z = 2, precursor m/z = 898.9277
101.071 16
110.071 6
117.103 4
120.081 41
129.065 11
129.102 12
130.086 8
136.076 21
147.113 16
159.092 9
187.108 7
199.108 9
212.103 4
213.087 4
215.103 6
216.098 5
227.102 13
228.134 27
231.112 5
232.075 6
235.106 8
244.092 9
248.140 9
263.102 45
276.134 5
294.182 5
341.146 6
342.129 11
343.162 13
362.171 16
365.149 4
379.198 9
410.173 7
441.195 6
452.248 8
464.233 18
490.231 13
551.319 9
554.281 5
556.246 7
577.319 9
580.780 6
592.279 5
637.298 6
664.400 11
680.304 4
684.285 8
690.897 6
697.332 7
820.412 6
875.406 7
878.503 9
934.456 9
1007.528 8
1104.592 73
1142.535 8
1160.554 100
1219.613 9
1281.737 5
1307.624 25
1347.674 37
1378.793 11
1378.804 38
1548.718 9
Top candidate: FDVQFPENGWISTEK
ID confidence: secure
Mods: none; Molecular formula: C83H117N19O26; Precursor error: -0.5 ppm; Backbone bonds with an ion: 9 of 14; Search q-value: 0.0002; From protein: DnaJ homolog subfamily A member 2 (dnaja2b, Q7ZVS0); Protein positions: 335-349; Species: Danio rerio
Peak assignments: y1+ +K at 147.113; y4+ +STE at 464.233; y5+ +I at 577.319; y7+ +GW at 820.412; y8+ +N at 934.456; y10+ +PE at 1160.554; y10++ at 580.780; y11+ +F at 1307.624; b2+ +FD at 263.102; b3+ +V at 362.171; b4+ +Q at 490.231; b5+ +F at 637.298; y1-H2O+ at 129.102; y1-NH3+ at 130.086; y10-H2O+ at 1142.535; a2+ at 235.106; internal DV-CO at 187.108; internal PE-CO at 199.108; internal DV at 215.103; internal EN-CO at 216.098; internal PE at 227.102; internal VQ at 228.134; internal EN at 244.092; internal QF-CO at 248.140; internal QF at 276.134; internal PEN at 341.146; internal DVQ at 343.162; internal PENGWI at 697.332; Imm-Q at 101.071; Imm-F at 120.081; Imm-W at 159.092

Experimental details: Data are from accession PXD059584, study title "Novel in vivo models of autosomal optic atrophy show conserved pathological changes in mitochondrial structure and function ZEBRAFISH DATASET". Organism: Danio rerio. Sample conditions: material: larval heads. The digest was prepared with trypsin. The peptides were measured on Q Exactive. Note that fragments of known charge are reported as if singly charged.